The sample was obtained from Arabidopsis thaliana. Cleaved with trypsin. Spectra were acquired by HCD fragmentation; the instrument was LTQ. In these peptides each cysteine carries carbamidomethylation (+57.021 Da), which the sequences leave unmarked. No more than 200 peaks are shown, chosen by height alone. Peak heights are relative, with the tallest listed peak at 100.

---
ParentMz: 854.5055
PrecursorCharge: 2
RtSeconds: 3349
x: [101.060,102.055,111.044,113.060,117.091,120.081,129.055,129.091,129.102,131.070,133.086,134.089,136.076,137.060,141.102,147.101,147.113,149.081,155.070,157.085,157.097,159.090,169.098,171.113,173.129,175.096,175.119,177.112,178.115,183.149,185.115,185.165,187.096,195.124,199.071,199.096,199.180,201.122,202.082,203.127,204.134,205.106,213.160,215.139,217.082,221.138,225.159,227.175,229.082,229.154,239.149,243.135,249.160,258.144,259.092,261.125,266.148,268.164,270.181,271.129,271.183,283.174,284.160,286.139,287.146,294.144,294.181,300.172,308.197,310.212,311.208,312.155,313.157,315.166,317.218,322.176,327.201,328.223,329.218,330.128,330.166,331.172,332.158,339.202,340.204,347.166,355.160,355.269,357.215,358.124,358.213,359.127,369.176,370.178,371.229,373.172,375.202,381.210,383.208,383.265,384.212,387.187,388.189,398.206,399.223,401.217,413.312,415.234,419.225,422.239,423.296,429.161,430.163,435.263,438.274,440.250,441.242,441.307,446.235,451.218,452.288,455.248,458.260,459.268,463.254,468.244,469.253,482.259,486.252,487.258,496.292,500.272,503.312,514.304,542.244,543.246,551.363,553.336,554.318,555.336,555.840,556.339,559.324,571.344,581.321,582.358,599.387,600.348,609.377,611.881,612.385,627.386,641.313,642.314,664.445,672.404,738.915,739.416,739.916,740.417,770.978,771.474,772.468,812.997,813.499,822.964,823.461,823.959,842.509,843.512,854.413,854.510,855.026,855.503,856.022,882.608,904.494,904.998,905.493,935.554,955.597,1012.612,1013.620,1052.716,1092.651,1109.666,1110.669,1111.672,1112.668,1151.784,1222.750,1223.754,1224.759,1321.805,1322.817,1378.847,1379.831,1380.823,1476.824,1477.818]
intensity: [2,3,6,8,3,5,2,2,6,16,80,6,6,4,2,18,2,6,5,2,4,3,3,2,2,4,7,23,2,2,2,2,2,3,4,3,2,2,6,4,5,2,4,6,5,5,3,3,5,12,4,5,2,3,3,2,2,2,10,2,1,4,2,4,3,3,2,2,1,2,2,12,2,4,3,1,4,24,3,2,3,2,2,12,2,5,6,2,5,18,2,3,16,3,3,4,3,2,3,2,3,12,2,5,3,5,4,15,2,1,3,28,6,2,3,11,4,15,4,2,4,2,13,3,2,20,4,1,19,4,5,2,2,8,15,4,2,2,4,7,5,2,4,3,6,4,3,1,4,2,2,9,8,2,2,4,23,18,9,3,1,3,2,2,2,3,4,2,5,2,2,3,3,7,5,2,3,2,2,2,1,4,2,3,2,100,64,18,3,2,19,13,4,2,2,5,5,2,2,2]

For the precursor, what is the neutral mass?
1706.996 Da, found by subtracting 1.00728 from the m/z and multiplying the difference by 2.

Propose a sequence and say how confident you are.
ESIGVIPGLAVILVGDR, 99%

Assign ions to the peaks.
175.119 = y1 +R, 347.166 = y3 +GD, 446.235 = y4 +V, 559.324 = y5 +L, 672.404 = y6 +I, 771.474 = y7 +V, 842.509 = y8 +A, 955.597 = y9 +L, 1012.612 = y10 +G, 1109.666 = y11 +P, 555.336 = y11(2+), 1222.750 = y12 +I, 611.881 = y12(2+), 1378.847 = y14 +GV, 217.082 = b2 +ES, 330.166 = b3 +I, 387.187 = b4 +G, 486.252 = b5 +V, 199.071 = b2-H2O, 312.155 = b3-H2O, 369.176 = b4-H2O, 468.244 = b5-H2O, 102.055 = a1, 458.260 = a5, 258.144 = internal SIG, 268.164 = internal IPG, 270.181 = internal IGV, 310.212 = internal VIP, 339.202 = internal PGLA, 357.215 = internal SIGV, 383.265 = internal IGVI, 438.274 = internal PGLAV, 271.183 = internal IGV 13C, 313.157 = b3-H2O 13C, 340.204 = internal PGLA 13C, 370.178 = b4-H2O 13C, 388.189 = b4 13C, 459.268 = a5 13C, 487.258 = b5 13C, 555.840 = y11(2+) 13C, 556.339 = y11(2+) 13C2, 612.385 = y12(2+) 13C, 843.512 = y8 13C, 1013.620 = y10 13C, 1110.669 = y11 13C, 1111.672 = y11 13C2, 1112.668 = y11 13C3, 1223.754 = y12 13C, 1224.759 = y12 13C2

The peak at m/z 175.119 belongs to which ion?
m/z 175.119, ion y1, the last residue (R), charge 1+.

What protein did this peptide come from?
Bifunctional protein FolD 4, chloroplastic (FOLD4, O65271), residues 94 to 110; the same sequence is also encoded elsewhere (other genes: 2).

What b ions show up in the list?
b2, b3, b4 and b5.